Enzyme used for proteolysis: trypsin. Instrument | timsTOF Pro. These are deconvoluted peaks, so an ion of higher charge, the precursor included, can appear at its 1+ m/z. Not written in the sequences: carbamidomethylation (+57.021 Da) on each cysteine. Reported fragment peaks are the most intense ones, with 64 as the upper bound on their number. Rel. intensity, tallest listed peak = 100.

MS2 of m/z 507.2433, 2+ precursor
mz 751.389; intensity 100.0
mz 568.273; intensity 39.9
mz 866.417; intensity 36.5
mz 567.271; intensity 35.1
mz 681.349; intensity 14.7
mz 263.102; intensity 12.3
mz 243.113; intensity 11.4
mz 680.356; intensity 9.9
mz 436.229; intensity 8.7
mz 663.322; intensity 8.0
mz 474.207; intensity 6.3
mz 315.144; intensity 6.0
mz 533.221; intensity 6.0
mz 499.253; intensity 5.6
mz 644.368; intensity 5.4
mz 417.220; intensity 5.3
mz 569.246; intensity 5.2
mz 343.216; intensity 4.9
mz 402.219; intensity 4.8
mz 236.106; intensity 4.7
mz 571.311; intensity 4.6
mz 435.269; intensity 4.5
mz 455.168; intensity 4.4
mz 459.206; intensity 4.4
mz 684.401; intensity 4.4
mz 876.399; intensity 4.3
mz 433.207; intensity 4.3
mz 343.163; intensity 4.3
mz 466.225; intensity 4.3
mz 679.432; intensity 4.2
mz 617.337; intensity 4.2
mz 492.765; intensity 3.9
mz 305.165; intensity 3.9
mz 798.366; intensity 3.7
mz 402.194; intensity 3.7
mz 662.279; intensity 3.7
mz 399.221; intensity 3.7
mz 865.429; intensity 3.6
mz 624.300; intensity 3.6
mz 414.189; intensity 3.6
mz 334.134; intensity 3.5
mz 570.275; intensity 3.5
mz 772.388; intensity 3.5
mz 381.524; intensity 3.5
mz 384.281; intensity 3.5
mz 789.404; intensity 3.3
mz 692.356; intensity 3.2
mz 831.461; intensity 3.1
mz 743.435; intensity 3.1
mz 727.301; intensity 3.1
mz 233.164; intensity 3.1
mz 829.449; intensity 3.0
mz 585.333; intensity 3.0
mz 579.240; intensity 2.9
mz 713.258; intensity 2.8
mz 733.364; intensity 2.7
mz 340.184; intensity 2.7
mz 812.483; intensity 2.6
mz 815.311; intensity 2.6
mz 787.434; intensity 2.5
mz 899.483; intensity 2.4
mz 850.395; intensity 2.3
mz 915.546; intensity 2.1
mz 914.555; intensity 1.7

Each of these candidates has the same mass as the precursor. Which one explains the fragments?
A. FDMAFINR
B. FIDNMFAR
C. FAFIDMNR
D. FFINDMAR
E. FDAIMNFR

E, peptide FDAIMNFR. Looking at matched b and y ions, we get 3 for A, 1 for B, 1 for C, 1 for D and 6 for E.

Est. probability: 0.99
Annotated peaks: 263.102 [b(2)]; 436.229 [y(3)]; 567.271 [y(4)]; 663.322 [y(5)-NH3]; 680.356 [y(5)]; 751.389 [y(6)]; 866.417 [y(7)]